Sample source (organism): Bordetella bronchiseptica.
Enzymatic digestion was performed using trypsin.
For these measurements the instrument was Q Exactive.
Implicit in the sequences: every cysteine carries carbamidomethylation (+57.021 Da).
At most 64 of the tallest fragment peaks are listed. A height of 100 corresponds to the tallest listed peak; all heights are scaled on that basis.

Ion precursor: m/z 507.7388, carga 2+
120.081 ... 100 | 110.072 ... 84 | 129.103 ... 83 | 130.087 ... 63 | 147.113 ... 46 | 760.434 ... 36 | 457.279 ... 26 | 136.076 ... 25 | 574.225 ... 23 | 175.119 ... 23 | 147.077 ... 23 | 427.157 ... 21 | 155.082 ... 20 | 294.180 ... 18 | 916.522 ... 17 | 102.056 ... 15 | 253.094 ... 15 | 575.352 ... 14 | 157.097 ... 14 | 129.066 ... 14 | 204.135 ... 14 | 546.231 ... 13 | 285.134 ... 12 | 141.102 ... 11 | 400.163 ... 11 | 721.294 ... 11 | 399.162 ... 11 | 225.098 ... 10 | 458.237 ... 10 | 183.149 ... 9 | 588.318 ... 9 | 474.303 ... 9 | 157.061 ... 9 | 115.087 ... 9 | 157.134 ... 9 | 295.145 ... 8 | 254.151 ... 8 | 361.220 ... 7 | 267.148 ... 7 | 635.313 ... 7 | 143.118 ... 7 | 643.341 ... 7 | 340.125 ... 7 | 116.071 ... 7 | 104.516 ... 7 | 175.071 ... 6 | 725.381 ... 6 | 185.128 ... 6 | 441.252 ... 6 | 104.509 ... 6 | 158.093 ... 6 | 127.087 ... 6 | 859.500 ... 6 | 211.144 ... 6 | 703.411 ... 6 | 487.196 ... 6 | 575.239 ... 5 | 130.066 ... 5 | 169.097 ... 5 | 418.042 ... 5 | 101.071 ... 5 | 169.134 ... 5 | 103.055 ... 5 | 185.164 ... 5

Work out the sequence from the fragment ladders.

Neutral precursor mass: 1013.463 Da, from m/z 507.7388 at charge 2+.

y series | from C-terminus | start H2O + H+ (19.018):
y1 147.113: +128.095 = K
y2 294.180: +147.067 = F
y3 441.252: +147.072 = F
y4 588.318: +147.066 = F
y5 725.381: +137.063 = H
From the end of the y ladder to the whole peptide (MH+): 289.09 = maybe C(+57.02) + E; order not shown

Start at 1.007 (a proton) and follow the b series from the N-terminus:
b2 175.071: +174.064 = maybe S + S
b4 427.157: +252.086 = maybe D + H; order not shown
b5 574.225: +147.068 = F
b6 721.294: +147.069 = F
Delta mass, final b ion to full peptide (MH+ minus water): 275.17 = maybe F + K; order not shown

The complement of y 725.381 lies 115.03 from b 175.071: D

Together the steps give <174.064>DHFFFK, with each open stretch written as its mass.

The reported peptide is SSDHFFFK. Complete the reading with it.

The gap of 174.064 is SS, calculated 174.064.
Total: 1013.461 Da calculated, 1013.463 Da from the precursor.

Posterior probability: 99%
What each peak is: 120.081 [immonium F]; 110.072 [immonium H]; 129.103 [y1-H2O]; 130.087 [y1-NH3]; 147.113 [y1]; 574.225 [b5]; 147.077 [a2]; 427.157 [b4]; 294.180 [y2]; 253.094 [DH internal]; 546.231 [a5]; 285.134 [HF internal]; 400.163 [DHF internal]; 721.294 [b6]; 399.162 [a4]; 225.098 [DH-CO internal]; 588.318 [y4]; 157.061 [b2-H2O]; 295.145 [FF internal]; 267.148 [FF-CO internal]; 340.125 [SDH internal]; 175.071 [b2]; 725.381 [y5]; 441.252 [y3]; 487.196 [SDHF internal]